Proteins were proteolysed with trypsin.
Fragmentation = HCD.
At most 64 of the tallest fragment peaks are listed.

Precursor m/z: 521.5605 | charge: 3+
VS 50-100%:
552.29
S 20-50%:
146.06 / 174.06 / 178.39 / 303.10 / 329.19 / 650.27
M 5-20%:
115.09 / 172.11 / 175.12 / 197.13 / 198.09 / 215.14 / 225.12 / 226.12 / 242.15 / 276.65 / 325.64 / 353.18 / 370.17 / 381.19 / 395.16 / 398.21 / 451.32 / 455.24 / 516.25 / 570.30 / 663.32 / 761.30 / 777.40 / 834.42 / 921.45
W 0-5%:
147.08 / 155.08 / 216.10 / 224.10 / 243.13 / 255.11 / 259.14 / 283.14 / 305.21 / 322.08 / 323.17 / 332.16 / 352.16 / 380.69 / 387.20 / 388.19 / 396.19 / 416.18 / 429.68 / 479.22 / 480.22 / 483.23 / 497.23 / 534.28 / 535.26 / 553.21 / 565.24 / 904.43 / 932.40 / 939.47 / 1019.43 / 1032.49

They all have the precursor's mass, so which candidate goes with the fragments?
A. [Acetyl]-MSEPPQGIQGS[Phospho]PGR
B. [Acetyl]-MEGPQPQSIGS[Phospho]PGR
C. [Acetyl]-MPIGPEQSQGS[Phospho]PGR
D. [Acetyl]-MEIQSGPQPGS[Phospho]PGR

D - [Acetyl]-MEIQSGPQPGS[Phospho]PGR.

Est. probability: 99%
Fragment matches: 146.06 is a1, 155.08 is internal-GP, 174.06 is b1, 175.12 is y1, 198.09 is internal-QS-H2O, 215.14 is internal-EI-CO, 216.10 is internal-QS, 225.12 is internal-EI-H2O, 226.12 is internal-PQ, 242.15 is internal-IQ, 243.13 is internal-EI, 276.65 is y6-H3PO4²⁺, 283.14 is internal-GPQ, 303.10 is b2, 322.08 is internal-PGS[Phospho], 323.17 is internal-PQP, 325.64 is y6²⁺, 329.19 is y3, 370.17 is internal-QSGP, 388.19 is a3, 398.21 is y4-H3PO4, 416.18 is b3, 429.68 is y8-NH3²⁺, 455.24 is y5-H3PO4, 552.29 is y6-H3PO4, 553.21 is y5, 565.24 is y11-H2O²⁺, 650.27 is y6, 761.30 is y7-NH3, 777.40 is y8-H3PO4, 834.42 is y9-H3PO4, 921.45 is y10-H3PO4, 932.40 is y9, 1019.43 is y10